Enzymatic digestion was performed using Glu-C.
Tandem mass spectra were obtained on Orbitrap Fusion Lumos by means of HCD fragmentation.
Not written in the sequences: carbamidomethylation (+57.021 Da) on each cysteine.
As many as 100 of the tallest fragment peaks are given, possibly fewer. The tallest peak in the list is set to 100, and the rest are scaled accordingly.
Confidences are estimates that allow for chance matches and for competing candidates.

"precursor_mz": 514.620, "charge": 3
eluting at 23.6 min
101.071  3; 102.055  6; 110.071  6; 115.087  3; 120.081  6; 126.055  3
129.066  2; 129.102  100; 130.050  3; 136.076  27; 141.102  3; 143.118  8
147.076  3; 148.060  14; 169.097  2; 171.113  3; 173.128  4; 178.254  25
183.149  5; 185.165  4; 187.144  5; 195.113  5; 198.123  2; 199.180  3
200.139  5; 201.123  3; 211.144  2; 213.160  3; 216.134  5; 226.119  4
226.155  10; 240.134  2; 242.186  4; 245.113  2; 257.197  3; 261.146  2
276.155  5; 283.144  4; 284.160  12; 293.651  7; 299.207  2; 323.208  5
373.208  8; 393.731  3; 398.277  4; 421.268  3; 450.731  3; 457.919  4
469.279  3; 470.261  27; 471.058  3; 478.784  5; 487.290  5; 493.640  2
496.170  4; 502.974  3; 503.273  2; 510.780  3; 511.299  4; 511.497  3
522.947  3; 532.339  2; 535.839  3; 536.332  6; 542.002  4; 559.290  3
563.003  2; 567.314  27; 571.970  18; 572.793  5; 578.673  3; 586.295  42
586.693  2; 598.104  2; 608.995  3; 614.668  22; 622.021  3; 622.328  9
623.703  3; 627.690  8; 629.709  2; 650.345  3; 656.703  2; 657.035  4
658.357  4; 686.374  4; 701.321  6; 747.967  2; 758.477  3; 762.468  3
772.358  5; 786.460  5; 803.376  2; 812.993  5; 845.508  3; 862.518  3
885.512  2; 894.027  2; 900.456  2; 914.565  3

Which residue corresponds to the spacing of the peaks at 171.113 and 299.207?
Taking the difference yields 128.094, in agreement with lysine (K), residue mass 128.095.

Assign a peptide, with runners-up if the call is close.
GLKVLMKADPGRQE (99%)

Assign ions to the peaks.
Imm-Q (101.071) | Imm-E (102.055) | y1-H2O (130.050) | b3-H2O^2 (141.102) | a2 (143.118) | y1 (148.060) | b2 (171.113) | y5^2 (293.651) | b3 (299.207) | b4 (398.277) | b8^2 (421.268) | y8^2 (450.731) | y12^3 (457.919) | b9^2 (478.784) | y10^2 (572.793) | y5 (586.295) | y11^2 (622.328) | y12^2 (686.374) | y6 (701.321) | y7 (772.358) | y8 (900.456)